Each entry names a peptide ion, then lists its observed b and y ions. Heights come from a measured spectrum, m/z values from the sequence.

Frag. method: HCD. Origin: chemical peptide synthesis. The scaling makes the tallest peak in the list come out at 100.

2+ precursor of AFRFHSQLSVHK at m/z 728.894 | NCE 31
147.113 20 y1
284.172 95 y2
375.214 14 b3
383.240 11 y3
437.720 13 b7^2
470.272 17 y4
494.262 18 b8^2
537.778 28 b9^2
583.356 7 y5
587.312 10 b10^2
655.841 54 b11^2
659.341 15 b5
746.373 8 b6
798.447 8 y7
874.432 16 b7
935.506 6 y8
987.516 16 b8
1074.548 21 b9
1082.574 6 y9
1173.616 100 b10
1310.675 8 b11

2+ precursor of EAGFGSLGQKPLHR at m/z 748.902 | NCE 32
175.119 42 y1
201.087 11 b2
518.307 16 y9^2
522.315 100 y4
546.817 47 y10^2
620.352 16 y11^2
648.862 53 y12^2
650.410 31 y5
684.381 33 y13^2
778.468 13 y6
835.490 91 y7
948.574 38 y8
1035.606 36 y9
1092.627 73 y10
1296.717 13 y12

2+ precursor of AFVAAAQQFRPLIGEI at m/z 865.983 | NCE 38
132.102 5 y1
219.113 100 b2
261.145 1 y2
318.181 54 b3
389.218 19 b4
431.250 3 y4
460.255 11 b5
531.293 4 b6
641.387 9 y6
797.488 10 y7
944.556 14 y8
1072.615 11 y9
1090.579 5 b10
1200.674 14 y10
1271.711 21 y11
1300.716 4 b12
1342.748 17 y12
1413.800 15 b13
1512.853 3 y14

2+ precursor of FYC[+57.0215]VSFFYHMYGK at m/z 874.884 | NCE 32
147.113 6 y1
204.134 27 y2
311.139 50 b2
367.198 23 y3
471.170 65 b3
498.238 30 y4
635.297 44 y5
719.818 9 y11^2
798.360 30 y6
945.429 28 y7
1092.497 24 y8
1179.529 100 y9
1278.598 38 y10
1382.570 6 b10
1438.628 36 y11

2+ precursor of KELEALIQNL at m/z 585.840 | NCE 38
132.102 16 y1
246.145 20 y2
258.145 13 b2
371.229 17 b3
374.203 5 y3
500.271 10 b4
571.309 40 b5
684.393 100 b6
797.477 32 b7
925.535 7 b8

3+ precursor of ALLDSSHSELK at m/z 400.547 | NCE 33
147.113 85 y1
185.128 56 b2
260.197 73 y2
307.169 24 y5^2
350.685 19 y6^2
389.239 9 y3
394.201 44 y7^2
451.714 56 y8^2
476.271 71 y4
508.256 25 y9^2
613.330 46 y5
700.362 35 y6
787.394 72 y7
902.421 100 y8
1015.505 6 y9

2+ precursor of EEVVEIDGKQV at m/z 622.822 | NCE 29
246.145 14 y2
259.092 100 b2
358.161 56 b3
431.261 27 y4
444.245 10 y8^2
457.229 24 b4
546.288 52 y5
659.372 53 y6
788.415 74 y7
887.483 62 y8
986.552 24 y9

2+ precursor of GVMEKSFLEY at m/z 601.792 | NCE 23
157.097 20 b2
182.081 99 y1
288.138 8 b3
311.124 19 y2
390.191 2 b7^2
417.180 8 b4
424.208 6 y3
446.733 5 b8^2
511.255 15 b9^2
523.747 50 y8^2
545.275 4 b5
571.276 2 y4
573.281 1 y9^2
632.307 3 b6
658.308 2 y5
779.376 16 b7
786.403 16 y6
892.460 66 b8
915.446 31 y7
1021.502 100 b9
1046.486 61 y8

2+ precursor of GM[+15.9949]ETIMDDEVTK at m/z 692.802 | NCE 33
147.113 20 y1
205.064 76 b2
248.160 38 y2
334.107 25 b3
347.229 17 y3
435.154 15 b4
476.271 19 y4
548.238 6 b5
591.298 25 y5
706.325 32 y6
837.366 100 y7
950.450 52 y8
1051.498 45 y9
1180.540 45 y10

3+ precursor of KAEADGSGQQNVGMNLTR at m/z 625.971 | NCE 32
175.119 15 y1
200.139 3 b2
276.167 7 y2
329.182 3 b3
330.153 2 b7^2
389.251 5 y3
400.219 6 b4
422.693 6 b9^2
486.723 6 b10^2
503.294 15 y4
515.246 9 b5
543.744 7 b11^2
572.267 4 b6
593.278 8 b12^2
609.306 4 y11^2
634.334 12 y5
659.299 12 b7
691.356 100 y6
716.321 8 b8
790.424 19 y7
844.380 16 b9
904.467 17 y8
972.438 7 b10
1032.526 6 y9
1086.481 10 b11

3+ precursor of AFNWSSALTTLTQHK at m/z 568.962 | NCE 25
147.113 2 y1
219.113 26 b2
284.172 3 y2
333.156 10 b3
364.208 2 y6^2
412.230 1 y3
414.732 3 y7^2
471.274 1 y8^2
506.793 3 y9^2
513.278 8 y4
519.235 2 b4
550.309 12 y10^2
593.825 46 y11^2
626.362 4 y5
686.865 45 y12^2
727.410 8 y6
743.886 100 y13^2
817.420 4 y14^2
828.457 14 y7
941.541 5 y8
1012.579 3 y9
1099.611 6 y10
1186.643 9 y11

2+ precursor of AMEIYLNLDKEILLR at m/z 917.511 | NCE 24
175.119 28 y1
203.085 26 b2
288.203 13 y2
332.127 85 b3
401.287 21 y3
445.212 55 b4
514.371 22 y4
557.335 4 y9^2
608.275 43 b5
613.877 18 y10^2
643.414 20 y5
695.409 69 y11^2
717.371 4 b12^2
721.359 27 b6
751.951 79 y12^2
771.509 45 y6
773.913 4 b13^2
816.472 73 y13^2
835.402 9 b7
881.992 16 y14^2
886.536 56 y7
948.486 16 b8
999.620 39 y8
1063.513 19 b9
1113.663 100 y9
1226.747 69 y10
1320.650 13 b11
1389.810 76 y11
1433.734 11 b12
1502.894 11 y12
1546.819 8 b13
1631.937 7 y13
1659.903 12 b14